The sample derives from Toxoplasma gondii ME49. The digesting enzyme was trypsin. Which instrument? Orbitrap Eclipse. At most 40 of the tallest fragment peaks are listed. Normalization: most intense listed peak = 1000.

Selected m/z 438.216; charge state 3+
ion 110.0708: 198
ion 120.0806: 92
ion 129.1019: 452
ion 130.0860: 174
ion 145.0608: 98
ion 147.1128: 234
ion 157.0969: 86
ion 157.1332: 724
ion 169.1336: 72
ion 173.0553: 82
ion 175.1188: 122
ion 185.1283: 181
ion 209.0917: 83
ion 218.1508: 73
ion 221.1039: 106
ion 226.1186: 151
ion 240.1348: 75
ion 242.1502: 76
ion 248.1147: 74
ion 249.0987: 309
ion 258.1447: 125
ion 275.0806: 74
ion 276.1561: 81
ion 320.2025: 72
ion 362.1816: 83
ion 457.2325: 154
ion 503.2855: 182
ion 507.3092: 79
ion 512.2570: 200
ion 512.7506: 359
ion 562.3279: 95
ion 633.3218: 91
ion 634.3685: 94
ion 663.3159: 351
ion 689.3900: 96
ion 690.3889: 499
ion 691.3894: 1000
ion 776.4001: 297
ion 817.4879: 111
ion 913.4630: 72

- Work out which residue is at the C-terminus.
  Lysine, symbol K.

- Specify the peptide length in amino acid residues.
  A total of 12 residues.

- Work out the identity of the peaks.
  147.1128: y1 +K | 276.1561: y2 +E | 503.2855: y5 +GGL | 663.3159: y6 +C(cam) | 776.4001: y7 +I | 913.4630: y8 +H | 457.2325: y8++ | 173.0553: b2 +DG | 129.1019: y1-H2O | 130.0860: y1-NH3 | 258.1447: y2-H2O | 512.2570: y9-H2O++ | 512.7506: y9-NH3++ | 145.0608: a2 | 275.0806: internal C(cam)GG | 110.0708: immonium H

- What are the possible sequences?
  DGVQHIC(cam)GGLEK (confidence 0.99)